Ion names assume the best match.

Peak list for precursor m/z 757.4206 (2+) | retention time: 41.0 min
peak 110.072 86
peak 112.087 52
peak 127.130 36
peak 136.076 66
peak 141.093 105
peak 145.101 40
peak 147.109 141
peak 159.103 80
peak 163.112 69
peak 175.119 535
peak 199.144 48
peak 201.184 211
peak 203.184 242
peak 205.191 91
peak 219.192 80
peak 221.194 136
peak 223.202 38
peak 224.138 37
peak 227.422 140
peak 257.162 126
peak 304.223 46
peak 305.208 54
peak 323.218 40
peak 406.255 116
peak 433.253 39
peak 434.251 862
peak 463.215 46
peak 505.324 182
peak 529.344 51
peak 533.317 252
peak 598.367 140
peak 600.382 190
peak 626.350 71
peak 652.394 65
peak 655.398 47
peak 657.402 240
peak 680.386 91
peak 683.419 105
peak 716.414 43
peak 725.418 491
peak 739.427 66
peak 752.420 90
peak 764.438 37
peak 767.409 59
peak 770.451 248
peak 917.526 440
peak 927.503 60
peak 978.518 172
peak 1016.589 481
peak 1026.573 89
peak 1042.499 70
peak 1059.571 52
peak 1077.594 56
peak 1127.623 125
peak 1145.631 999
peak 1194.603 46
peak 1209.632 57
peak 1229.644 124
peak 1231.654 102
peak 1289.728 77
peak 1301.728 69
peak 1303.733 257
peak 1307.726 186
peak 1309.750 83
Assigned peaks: 175.119: y1; 529.344: y5; 600.382: y6; 434.251: b1; 533.317: b2; 680.386: b3; 767.409: b4; 1042.499: b7; 257.162: y2-NH3; 978.518: b7-CH4SO; 406.255: a1; 505.324: a2; 652.394: a3; 739.427: a4; 725.418: p-CH4SO²⁺; 112.087: imm(R-NH3); 305.208: whole tag
Candidate: [iTRAQ8plex]-EVFSM[Oxidation]AGVVVR [99%]
PTMs: an iTRAQ 8-plex tag on the N-terminus and oxidation on M5; Formula: C60[13C]7H112N17[15N]O19S; Calculated mass: 1512.8277 Da; Bond coverage: 8 of 10

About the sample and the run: Source organism: Capra hircus. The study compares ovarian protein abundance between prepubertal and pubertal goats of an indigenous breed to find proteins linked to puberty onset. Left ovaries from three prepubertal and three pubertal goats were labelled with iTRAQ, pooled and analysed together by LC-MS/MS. Sample details: strain: Anhui white goat; material: ovary; itraq mix: prepubertal and pubertal ovaries. The digesting enzyme was trypsin. The instrument used was Q Exactive HF.